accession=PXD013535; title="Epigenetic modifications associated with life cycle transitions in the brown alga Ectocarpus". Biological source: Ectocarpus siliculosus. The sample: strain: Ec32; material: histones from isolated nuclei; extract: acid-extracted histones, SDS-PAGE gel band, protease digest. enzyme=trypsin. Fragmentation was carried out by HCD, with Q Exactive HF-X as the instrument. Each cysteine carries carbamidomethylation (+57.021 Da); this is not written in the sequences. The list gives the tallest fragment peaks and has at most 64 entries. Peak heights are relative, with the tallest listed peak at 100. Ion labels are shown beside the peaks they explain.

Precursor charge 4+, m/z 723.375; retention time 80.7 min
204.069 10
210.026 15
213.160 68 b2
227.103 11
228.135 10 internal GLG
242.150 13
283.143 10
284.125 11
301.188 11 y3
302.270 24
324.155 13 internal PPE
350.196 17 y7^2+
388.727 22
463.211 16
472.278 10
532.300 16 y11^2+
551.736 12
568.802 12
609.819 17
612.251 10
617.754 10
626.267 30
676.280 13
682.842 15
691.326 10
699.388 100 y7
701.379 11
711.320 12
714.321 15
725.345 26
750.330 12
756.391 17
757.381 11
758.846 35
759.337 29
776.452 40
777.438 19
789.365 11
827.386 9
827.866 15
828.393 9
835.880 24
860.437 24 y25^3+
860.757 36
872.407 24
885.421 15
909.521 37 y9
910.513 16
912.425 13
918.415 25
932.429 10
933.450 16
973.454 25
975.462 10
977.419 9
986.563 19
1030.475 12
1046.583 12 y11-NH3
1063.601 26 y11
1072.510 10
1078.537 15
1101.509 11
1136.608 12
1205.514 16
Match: IVVPPELGYVEGCKDGNPGPIPMGLGPK (prob. 0.90)
Molecular formula: C130H208N32O38S2 | Calculated monoisotopic mass: 2889.4769 Da | Intensity explained: 28% | Backbone bonds with an ion: 6 of 27 | Source protein: peptidylprolyl isomerase (Esi_0125_0019, D7FIZ9)